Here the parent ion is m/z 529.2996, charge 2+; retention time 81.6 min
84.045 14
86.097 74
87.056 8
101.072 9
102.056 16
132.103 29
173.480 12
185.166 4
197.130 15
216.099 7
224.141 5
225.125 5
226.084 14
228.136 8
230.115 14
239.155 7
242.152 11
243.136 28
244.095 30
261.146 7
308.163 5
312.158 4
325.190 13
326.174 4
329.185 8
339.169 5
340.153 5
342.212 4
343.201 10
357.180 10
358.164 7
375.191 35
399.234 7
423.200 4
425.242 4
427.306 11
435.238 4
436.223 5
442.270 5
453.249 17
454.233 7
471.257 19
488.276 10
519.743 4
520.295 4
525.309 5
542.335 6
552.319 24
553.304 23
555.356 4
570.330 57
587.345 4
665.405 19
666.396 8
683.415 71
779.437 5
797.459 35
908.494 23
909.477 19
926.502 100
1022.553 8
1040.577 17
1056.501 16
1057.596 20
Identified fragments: 132.103 y1+, 261.146 y2+, 375.191 y3+, 488.276 y4+, 587.345 y5+, 242.152 b2+, 343.201 b3+, 471.257 b4+, 570.330 b5+, 683.415 b6+, 797.459 b7+, 926.502 b8+, 243.136 y2-H2O+, 357.180 y3-H2O+, 358.164 y3-NH3+, 224.141 b2-H2O+, 225.125 b2-NH3+, 325.190 b3-H2O+, 326.174 b3-NH3+, 453.249 b4-H2O+, 454.233 b4-NH3+, 552.319 b5-H2O+, 553.304 b5-NH3+, 665.405 b6-H2O+, 908.494 b8-H2O+, 909.477 b8-NH3+, 101.072 a1+, 542.335 a5+, 520.295 precursor-H2O++, 1057.596 precursor+, 216.099 internal NE-CO, 226.084 internal NE-H2O, 228.136 internal QV, 230.115 internal TQ, 244.095 internal NE, 329.185 internal TQV, 442.270 internal LTQV, 84.045 Imm-E-H2O, 86.097 Imm-L/I, 87.056 Imm-N, 102.056 Imm-E
Peptide call: QLTQVINEL, probability 0.99
Mods: none
Monoisotopic mass: 1056.5815 Da
Intensity explained: 83%
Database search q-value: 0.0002
Precursor neutral mass: 1056.585 Da

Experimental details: Taxon: Homo sapiens. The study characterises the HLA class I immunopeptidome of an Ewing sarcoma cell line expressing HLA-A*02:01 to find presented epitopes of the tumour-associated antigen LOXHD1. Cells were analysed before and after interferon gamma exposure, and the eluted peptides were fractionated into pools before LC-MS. The sample: run type: fraction series; strain: SK-N-MC expressing HLA-A*02:01; material: cells; health: Ewing sarcoma; treatment: untreated; extract: HLA class I peptides (bb7.2 immunoprecipitation); fraction: 4. Proteolytic digestion was not part of the sample preparation. Instrument used: Orbitrap Fusion.